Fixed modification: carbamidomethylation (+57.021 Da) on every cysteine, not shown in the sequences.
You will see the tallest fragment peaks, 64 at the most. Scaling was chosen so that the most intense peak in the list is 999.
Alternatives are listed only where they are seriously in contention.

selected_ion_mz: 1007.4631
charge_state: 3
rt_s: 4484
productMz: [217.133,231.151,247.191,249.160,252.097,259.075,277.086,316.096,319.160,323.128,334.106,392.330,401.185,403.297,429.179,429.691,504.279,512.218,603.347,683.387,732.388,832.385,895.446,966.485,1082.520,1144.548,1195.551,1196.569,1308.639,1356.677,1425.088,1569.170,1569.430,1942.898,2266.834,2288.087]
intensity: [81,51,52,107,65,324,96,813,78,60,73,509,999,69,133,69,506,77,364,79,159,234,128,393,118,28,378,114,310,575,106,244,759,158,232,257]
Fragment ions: 319.160 y3 +DGK, 504.279 y5 +GK, 603.347 y6 +V, 732.388 y7 +E, 895.446 y8 +Y, 966.485 y9 +A, 1195.551 y11 +ND, 1308.639 y12 +L, 277.086 b2 +EM(ox), 334.106 b3 +G, 259.075 b2-H2O, 316.096 b3-H2O, 429.179 b4-H2O
Candidates, best first:
1. EM(ox)GITDAPFTGSLNDFLNDAYEVGKDGK - very likely, 90%
PTMs: oxidation on M2 | Chemical formula: C131H198N32O48S | Calculated monoisotopic mass: 3019.3757 Da | Precursor error: -2.7 ppm | Share of listed intensity explained: 43% | Cleavages seen: 10 of 27 | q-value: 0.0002 | Protein: SHSP domain-containing protein (A0A5K4F2Q3) | Residues whose order the peaks leave open: E1-M2, I4-F16, N18-D19, G24-K25, D26-K28

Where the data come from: Sample species: Schistosoma mansoni. Sample details: material: esophageal fragment; time: adult, 45 days after mouse infection. Enzyme: trypsin.